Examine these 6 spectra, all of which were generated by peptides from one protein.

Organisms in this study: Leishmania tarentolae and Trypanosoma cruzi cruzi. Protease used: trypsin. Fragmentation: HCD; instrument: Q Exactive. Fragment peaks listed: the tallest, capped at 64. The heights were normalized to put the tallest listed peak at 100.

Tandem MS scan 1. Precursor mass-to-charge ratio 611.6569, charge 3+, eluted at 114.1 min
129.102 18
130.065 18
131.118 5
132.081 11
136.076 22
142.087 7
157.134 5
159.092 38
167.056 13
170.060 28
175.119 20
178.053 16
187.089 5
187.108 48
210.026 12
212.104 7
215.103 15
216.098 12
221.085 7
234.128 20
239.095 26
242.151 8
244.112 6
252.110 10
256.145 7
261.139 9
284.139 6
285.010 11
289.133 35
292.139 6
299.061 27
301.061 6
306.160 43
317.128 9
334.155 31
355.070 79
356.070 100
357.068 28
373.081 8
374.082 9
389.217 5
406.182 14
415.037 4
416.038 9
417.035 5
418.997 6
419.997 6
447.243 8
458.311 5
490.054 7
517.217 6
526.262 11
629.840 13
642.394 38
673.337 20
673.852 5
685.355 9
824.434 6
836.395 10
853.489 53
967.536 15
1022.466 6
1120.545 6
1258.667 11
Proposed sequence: WFIQPGHNPNPSGLLR
Certainty: 99%
Other candidates: none close
Assignments:
imm W	159.092
y1	175.119
internal PGH	292.139
a2	306.160
b2	334.155
internal FIQ	389.217
internal PGHN	406.182
b3	447.243
y4	458.311
y12++	629.840
y6	642.394
y13-NH3++	685.355
y8	853.489
y9	967.536
y12	1258.667

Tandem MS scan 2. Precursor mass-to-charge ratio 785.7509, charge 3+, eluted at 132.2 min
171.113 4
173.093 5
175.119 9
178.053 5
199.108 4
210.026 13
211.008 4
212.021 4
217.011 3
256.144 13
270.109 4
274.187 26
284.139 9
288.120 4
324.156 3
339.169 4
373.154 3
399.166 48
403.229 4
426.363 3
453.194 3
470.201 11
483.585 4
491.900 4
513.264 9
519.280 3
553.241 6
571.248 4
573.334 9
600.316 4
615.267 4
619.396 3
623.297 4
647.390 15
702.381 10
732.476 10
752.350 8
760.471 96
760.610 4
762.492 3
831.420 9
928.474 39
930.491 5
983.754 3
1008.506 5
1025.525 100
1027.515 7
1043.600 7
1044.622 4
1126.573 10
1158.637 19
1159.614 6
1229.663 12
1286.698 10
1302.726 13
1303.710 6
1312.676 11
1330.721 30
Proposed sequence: LRYTLLPWDATPPEEAVEVR
Certainty: 99%
Other candidates: none close
Assignments:
internal AV	171.113
internal AT	173.093
y1	175.119
internal TP	199.108
internal PW-CO	256.144
internal DAT-H2O	270.109
y2	274.187
internal PW	284.139
internal DAT	288.120
internal PPE	324.156
internal PWD	399.166
y3	403.229
internal PPEE	453.194
internal PWDA	470.201
y9++	513.264
internal PWDAT	571.248
y5	573.334
a5	619.396
b5	647.390
y6	702.381
a6	732.476
b6	760.471
y7	831.420
y8	928.474
y9-NH3	1008.506
y9	1025.525
b8	1043.600
y10	1126.573
b9	1158.637
b10	1229.663
a11	1302.726
b11	1330.721

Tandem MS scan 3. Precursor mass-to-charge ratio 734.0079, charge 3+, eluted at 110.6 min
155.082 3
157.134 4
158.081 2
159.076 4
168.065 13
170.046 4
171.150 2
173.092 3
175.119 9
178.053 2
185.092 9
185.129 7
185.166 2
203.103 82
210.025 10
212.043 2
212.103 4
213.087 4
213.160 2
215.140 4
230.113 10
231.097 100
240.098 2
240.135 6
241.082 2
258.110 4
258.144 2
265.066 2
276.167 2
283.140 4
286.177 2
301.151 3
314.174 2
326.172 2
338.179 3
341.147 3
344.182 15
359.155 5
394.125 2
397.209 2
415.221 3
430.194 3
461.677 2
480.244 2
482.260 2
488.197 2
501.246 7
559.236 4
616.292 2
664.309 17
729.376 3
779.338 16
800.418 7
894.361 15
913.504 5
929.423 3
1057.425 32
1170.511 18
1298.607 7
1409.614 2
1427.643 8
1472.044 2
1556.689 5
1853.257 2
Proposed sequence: TEIATQEEKIYDDYYYR
Certainty: 99%
Other candidates: none close
Assignments:
internal AT-H2O	155.082
internal IA-CO	157.134
internal AT	173.092
y1	175.119
internal IA	185.129
a2	203.103
internal TQ-H2O	212.103
b2-H2O	213.087
internal TQ	230.113
b2	231.097
internal QE-H2O	240.098
internal EK-H2O	240.135
internal QE	258.110
internal EK	258.144
internal ATQ-H2O	283.140
internal IAT	286.177
internal ATQ	301.151
b3-H2O	326.172
y2	338.179
internal TQE-H2O	341.147
b3	344.182
internal TQE	359.155
internal YDD	394.125
b4-H2O	397.209
b4	415.221
internal ATQE	430.194
internal TQEE	488.197
y3	501.246
y4	664.309
y5	779.338
y6	894.361
y7	1057.425
y8	1170.511
y9	1298.607
y10	1427.643
y11	1556.689

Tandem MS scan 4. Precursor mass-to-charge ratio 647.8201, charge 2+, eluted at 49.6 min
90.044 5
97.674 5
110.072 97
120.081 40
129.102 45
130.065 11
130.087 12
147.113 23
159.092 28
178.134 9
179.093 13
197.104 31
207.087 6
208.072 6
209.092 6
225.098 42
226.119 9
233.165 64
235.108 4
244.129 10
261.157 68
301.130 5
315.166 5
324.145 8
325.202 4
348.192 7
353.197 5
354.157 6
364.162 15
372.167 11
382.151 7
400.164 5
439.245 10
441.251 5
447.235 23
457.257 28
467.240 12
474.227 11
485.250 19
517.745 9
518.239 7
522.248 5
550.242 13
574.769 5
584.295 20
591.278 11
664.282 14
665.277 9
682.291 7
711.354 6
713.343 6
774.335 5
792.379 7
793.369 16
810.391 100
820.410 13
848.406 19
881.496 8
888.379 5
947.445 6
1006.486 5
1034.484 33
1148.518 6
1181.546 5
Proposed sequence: IFSHPEHWNK
Certainty: 99%
Other candidates: none close
Assignments:
imm H	110.072
imm F	120.081
y1-H2O	129.102
y1-NH3	130.087
y1	147.113
imm W	159.092
internal SH-CO	197.104
internal SH-H2O	207.087
internal SH	225.098
a2	233.165
internal FS	235.108
y2-NH3	244.129
b2	261.157
internal WN	301.130
internal HW	324.145
b3	348.192
internal FSH-H2O	354.157
internal HPE	364.162
internal FSH	372.167
y3	447.235
a4	457.257
b4-H2O	467.240
y7++	474.227
b4	485.250
b8++	517.745
internal PEHW	550.242
b9++	574.769
y4	584.295
y9++	591.278
internal PEHWN	664.282
b6	711.354
y5	713.343
y6-H2O	792.379
y6-NH3	793.369
y6	810.391
a7	820.410
b7	848.406
y7	947.445
a8	1006.486
b8	1034.484
b9	1148.518
y9	1181.546

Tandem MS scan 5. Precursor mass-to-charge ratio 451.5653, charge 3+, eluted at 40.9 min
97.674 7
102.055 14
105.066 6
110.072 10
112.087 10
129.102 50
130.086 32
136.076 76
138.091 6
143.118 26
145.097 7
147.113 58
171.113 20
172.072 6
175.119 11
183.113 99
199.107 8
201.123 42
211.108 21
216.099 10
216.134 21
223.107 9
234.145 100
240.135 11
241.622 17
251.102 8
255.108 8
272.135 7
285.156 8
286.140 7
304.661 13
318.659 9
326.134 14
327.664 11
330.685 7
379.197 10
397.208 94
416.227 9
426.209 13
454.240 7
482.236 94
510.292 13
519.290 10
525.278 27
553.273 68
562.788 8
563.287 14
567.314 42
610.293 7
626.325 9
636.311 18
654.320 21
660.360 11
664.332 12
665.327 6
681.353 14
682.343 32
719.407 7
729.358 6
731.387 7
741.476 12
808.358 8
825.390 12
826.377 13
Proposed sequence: EVDRATNGLYSK
Certainty: 99%
Other candidates: none close
Assignments:
a1	102.055
imm R-NH3	112.087
y1-H2O	129.102
y1-NH3	130.086
imm Y	136.076
internal GL-CO	143.118
y1	147.113
internal GL	171.113
internal NG	172.072
y3++	199.107
a2	201.123
b2-H2O	211.108
internal TN	216.099
y2-H2O	216.134
internal YS-CO	223.107
y2	234.145
b4-H2O++	241.622
internal YS	251.102
internal DR	272.135
internal NGL	285.156
b3-H2O	326.134
b6-H2O++	327.664
y3-H2O	379.197
y3	397.208
b4-H2O	482.236
y4	510.292
b5-H2O	553.273
y10++	562.788
y5	567.314
b6-H2O	654.320
y6-NH3	664.332
y6	681.353
b8-H2O	825.390

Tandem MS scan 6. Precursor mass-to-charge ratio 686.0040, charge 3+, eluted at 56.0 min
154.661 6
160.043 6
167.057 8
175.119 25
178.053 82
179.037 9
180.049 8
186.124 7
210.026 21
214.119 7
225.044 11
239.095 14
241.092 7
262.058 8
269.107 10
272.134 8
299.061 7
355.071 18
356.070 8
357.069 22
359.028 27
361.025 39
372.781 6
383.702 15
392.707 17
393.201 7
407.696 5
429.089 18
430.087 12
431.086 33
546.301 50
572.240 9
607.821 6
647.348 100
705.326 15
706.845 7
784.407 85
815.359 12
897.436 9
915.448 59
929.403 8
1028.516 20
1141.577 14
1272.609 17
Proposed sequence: DANRDDKNVLMHTASVNR
Certainty: 99%
Other candidates: none close
Assignments:
y1	175.119
internal NV-CO	186.124
internal NV	214.119
internal MH	269.107
y2-NH3	272.134
y7-H2O++	383.702
y7++	392.707
y5	546.301
b5	572.240
y6	647.348
b12++	705.326
y7	784.407
b7	815.359
y8-H2O	897.436
y8	915.448
b8	929.403
y9	1028.516
b10	1141.577
b11	1272.609

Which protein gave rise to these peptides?
Enoyl-CoA hydratase/isomerase domain-containing protein (LtaPh_3633800, A0A640KUU3, Leishmania tarentolae).

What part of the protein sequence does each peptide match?
IFSHPEHWNK (154-163), EVDRATNGLYSK (275-286), LRYTLLPWDATPPEEAVEVR (581-600), DANRDDKNVLMHTASVNR (686-703), TEIATQEEKIYDDYYYR (1081-1097), WFIQPGHNPNPSGLLR (1098-1113).

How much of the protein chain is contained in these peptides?
Sequence coverage is 8% (93 of 1170 residues).